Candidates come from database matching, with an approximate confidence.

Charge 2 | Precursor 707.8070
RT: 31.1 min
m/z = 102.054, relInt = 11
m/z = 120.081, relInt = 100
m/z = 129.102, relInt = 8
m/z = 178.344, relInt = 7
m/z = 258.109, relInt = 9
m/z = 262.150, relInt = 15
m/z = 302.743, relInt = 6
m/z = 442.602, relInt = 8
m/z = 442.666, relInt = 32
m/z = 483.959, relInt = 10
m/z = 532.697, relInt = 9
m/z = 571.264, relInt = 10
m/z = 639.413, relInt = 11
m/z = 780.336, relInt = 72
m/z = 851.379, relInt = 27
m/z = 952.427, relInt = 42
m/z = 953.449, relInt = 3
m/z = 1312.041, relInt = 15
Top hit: ADFETAAGSSSESR, probability 90%
PTMs: none | Chemical formula: C56H87N17O26 | Explained intensity: 68% | Bond coverage: 4 of 13 | Source protein: DUF1858 domain-containing protein (HMPREF9195_01646, A0AA87NQF3) | Residues: 417-430
Ions assigned:
m/z = 102.054, relInt = 11, annotation = Imm-E
m/z = 120.081, relInt = 100, annotation = Imm-F
m/z = 129.102, relInt = 8, annotation = ?
m/z = 178.344, relInt = 7, annotation = ?
m/z = 258.109, relInt = 9, annotation = ?
m/z = 262.150, relInt = 15, annotation = y2
m/z = 302.743, relInt = 6, annotation = ?
m/z = 442.602, relInt = 8, annotation = ?
m/z = 442.666, relInt = 32, annotation = ?
m/z = 483.959, relInt = 10, annotation = ?
m/z = 532.697, relInt = 9, annotation = ?
m/z = 571.264, relInt = 10, annotation = ?
m/z = 639.413, relInt = 11, annotation = ?
m/z = 780.336, relInt = 72, annotation = y8
m/z = 851.379, relInt = 27, annotation = y9
m/z = 952.427, relInt = 42, annotation = y10
m/z = 953.449, relInt = 3, annotation = ?
m/z = 1312.041, relInt = 15, annotation = ?

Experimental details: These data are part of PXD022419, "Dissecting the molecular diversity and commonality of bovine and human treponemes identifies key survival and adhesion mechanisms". Conditions of this sample: material: cell pellet. Peptides were produced with trypsin as the protease. Data acquired on Q Exactive.